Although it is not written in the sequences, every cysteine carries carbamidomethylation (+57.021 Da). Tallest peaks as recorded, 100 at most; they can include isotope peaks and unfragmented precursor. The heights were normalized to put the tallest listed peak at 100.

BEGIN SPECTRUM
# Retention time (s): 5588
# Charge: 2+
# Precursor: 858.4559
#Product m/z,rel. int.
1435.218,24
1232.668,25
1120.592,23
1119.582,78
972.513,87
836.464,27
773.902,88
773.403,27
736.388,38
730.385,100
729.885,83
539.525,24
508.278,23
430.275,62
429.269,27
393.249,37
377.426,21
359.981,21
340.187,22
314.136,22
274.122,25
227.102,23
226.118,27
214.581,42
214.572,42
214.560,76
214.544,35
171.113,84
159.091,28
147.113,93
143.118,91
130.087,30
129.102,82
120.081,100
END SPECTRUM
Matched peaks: y1 +K at 147.11, y3 +FV at 393.25, y4 +D at 508.28, y6 +ID at 736.39, y8 +HV at 972.51, y9 +F at 1119.58, y10 +L at 1232.67, y12++ +PE at 729.89, y13++ +S at 773.40, b2 +AV at 171.11, y1-H2O at 129.10, y1-NH3 at 130.09, a2 at 143.12, int PE at 227.10, int SPE at 314.14, int PEL at 340.19, Imm-F at 120.08, y12++ 13C at 730.39, y9 13C at 1120.59
Potential peptides:
  AVSPELFHVIDDFVK (confidence 99%)
Mass error: +2.5 ppm; Cleavages seen: 9 of 14; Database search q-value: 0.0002; Protein: Endoribonuclease Dicer (Dicer1, Q8R418); Location: 1754-1768; Species: Mus musculus; Measured neutral mass: 1714.897 Da

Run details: Source organism: Mus musculus. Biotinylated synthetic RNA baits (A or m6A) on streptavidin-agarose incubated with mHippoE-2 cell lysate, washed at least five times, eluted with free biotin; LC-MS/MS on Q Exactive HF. Recorded for this sample: strain: mHippoE-2; material: hippocampal cell line lysate; extract: RNA pulldown, streptavidin-agarose, biotin elution. Digestion: trypsin. Mass spectrometer: Q Exactive HF.